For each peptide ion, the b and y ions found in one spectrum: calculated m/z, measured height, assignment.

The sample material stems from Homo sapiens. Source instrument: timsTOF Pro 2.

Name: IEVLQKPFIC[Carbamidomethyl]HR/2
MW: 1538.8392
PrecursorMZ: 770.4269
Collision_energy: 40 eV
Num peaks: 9
243.134 80 b2
342.202 100 b3
455.286 80 b4
732.361 63 y5
829.414 46 y6
1068.645 74 b9
1085.567 43 y8
1198.651 48 y9
1297.720 21 y10

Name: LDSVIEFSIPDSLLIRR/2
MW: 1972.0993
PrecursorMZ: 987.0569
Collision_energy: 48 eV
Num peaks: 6
316.150 95 b3
528.303 100 b5
657.345 81 b6
757.504 93 y6
969.584 97 y8
1169.700 84 y10

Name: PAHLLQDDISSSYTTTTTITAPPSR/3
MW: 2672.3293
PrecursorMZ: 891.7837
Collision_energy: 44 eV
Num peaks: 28
306.156 67 b3
419.240 61 b4
456.257 74 y4
502.264 71 b9 2+
527.294 49 y5
532.324 67 b5
545.780 64 b10 2+
573.312 47 y11 2+
628.341 35 y6
632.812 72 b12 2+
660.383 51 b6
714.344 59 b13 2+
741.425 72 y7
764.868 100 b14 2+
775.410 42 b7
842.473 39 y8
865.915 46 b16 2+
890.437 70 b8
892.457 32 y17 2+
943.521 27 y9
1003.521 51 b9
1044.568 22 y10
1090.553 20 b10
1145.616 45 y11
1206.600 16 b23 2+
1246.664 43 y12
1264.617 25 b12
1427.680 41 b13